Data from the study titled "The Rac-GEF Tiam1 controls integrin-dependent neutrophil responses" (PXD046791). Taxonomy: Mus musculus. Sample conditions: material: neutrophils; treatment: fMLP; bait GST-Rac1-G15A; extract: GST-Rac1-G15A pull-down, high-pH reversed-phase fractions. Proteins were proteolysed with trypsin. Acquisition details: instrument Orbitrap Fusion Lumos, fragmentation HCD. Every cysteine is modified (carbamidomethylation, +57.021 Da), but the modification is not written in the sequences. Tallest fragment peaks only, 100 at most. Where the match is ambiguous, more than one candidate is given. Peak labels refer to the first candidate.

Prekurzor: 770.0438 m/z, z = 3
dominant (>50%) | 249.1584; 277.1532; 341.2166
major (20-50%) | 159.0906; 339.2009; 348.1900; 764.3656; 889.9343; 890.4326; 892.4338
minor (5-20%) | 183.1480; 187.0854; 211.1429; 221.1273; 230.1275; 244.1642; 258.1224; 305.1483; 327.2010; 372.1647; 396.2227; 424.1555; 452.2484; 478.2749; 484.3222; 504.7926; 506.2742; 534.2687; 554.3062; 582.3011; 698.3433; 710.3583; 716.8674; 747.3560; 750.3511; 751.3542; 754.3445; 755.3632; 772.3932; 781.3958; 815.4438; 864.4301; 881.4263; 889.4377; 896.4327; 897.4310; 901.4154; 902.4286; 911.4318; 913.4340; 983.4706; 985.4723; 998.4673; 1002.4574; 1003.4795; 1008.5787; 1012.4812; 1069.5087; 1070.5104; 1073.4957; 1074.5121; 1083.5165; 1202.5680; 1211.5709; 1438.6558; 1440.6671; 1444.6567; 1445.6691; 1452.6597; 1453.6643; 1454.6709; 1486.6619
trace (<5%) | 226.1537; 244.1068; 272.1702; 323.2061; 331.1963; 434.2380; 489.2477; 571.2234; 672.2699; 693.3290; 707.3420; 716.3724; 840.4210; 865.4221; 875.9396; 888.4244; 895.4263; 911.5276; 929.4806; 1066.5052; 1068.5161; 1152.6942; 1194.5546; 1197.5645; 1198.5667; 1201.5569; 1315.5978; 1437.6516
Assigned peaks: -
Suggested sequence: no reliable match
Neutral mass: 2307.110 Da